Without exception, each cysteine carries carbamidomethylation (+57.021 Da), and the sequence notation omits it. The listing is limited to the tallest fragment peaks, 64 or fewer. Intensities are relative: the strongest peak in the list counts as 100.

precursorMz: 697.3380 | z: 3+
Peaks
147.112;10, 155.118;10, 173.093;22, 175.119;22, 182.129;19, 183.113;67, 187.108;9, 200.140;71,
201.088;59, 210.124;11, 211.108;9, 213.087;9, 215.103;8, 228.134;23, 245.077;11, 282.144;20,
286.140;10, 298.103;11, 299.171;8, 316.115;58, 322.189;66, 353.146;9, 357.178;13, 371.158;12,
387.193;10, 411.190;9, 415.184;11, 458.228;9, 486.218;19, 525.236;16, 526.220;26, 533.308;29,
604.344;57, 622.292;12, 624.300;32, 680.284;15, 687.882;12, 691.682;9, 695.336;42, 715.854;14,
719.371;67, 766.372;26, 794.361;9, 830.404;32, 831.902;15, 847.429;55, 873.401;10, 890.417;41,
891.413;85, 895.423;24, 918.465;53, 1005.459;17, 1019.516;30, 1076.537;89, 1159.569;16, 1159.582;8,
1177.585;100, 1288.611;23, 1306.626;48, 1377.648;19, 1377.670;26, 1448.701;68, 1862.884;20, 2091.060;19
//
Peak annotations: y1 147.112, y6 533.308, y7 604.344, y8 719.371, y9 847.429, y10 918.465, y11 1019.516, y12 1076.537, y13 1177.585, y14 1306.626, y15 1377.670, y16 1448.701, y18(2+) 831.902, y20 1862.884, b2 228.134, b3 299.171, y9-17 830.404, y13-18 1159.569, y14-18 1288.611, y16-18(2+) 715.854, b2-18 210.124, b2-17 211.108, b3-17 282.144, b4-17 411.190, b5-18 525.236, b5-17 526.220, b6-18 624.300, b7-18 695.336, b8-18 766.372, b9-18 895.423, a2 200.140, int(TA) 173.093, int(DV-28) 187.108, int(AE) 201.088, int(DV) 215.103, int(ED) 245.077, int(DVA) 286.140, int(AED-18) 298.103, int(AED) 316.115, int(DVAA) 357.178, int(VAED) 415.184
Candidates, best first:
1. QVAEDVAAETGTAQDAGGSGKK [very high, 99%]
Mods: none; Elemental formula: C84H140N26O36; Precursor error: -0.1 ppm; Backbone bonds with an ion: 15 of 21; From protein: DNA ligase-like protein (SRIMR7_08175, A0ABY3YWB2); Taxon: Streptomyces rimosus; Neutral mass: 2088.992 Da; Residues the ladder does not order: Q1-V2, D5-V6, G17-K21

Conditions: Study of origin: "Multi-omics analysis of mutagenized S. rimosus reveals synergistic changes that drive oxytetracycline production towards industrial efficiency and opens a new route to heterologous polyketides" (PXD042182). The biological material was derived from Streptomyces rimosus subsp. rimosus. Sample details: material: cells. Enzymatic digestion was performed using trypsin. For these measurements the instrument was Q Exactive HF. The peak lists were processed by MaxQuant, which moves fragments of known charge to their 1+ m/z.